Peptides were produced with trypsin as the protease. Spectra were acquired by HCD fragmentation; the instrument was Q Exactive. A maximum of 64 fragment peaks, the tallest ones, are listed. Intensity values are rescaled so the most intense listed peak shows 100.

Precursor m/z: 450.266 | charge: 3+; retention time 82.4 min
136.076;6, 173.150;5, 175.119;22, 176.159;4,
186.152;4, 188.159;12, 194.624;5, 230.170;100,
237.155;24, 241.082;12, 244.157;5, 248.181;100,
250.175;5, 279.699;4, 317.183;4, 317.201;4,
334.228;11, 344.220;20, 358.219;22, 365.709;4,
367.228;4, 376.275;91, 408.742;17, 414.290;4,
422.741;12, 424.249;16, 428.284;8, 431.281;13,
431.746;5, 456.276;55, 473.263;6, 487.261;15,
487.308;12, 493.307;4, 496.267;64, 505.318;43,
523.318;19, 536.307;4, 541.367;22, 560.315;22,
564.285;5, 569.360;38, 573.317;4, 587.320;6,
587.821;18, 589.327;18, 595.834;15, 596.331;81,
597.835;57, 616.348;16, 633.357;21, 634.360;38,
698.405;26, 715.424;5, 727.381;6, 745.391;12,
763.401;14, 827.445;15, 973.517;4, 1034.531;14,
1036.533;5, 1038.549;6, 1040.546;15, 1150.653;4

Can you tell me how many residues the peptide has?
A total of 7 residues.

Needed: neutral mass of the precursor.
First m/z − 1.00728, then × 3: 1347.776 Da.

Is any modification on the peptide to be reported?
Yes. Modification(s): a TMT 6/10/11-plex tag on the N-terminus and a TMT 6/10/11-plex tag on K7.

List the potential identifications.
  [TMT6plex]-SRLEEEK[TMT6plex] (85%)
  [TMT6plex]-SRIEEEK[TMT6plex] (15%)

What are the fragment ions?
230.170 = tag ion, 237.155 = b2^2, 244.157 = y2-H2O^2, 317.201 = b1, 358.219 = b4^2, 376.275 = y1, 422.741 = b5^2, 456.276 = b2-NH3, 487.261 = b6^2, 487.308 = y2-H2O, 505.318 = y2, 569.360 = b3-NH3, 616.348 = y3-H2O, 634.360 = y3, 698.405 = b4-NH3, 715.424 = b4, 745.391 = y4-H2O, 763.401 = y4, 827.445 = b5-NH3, 973.517 = b6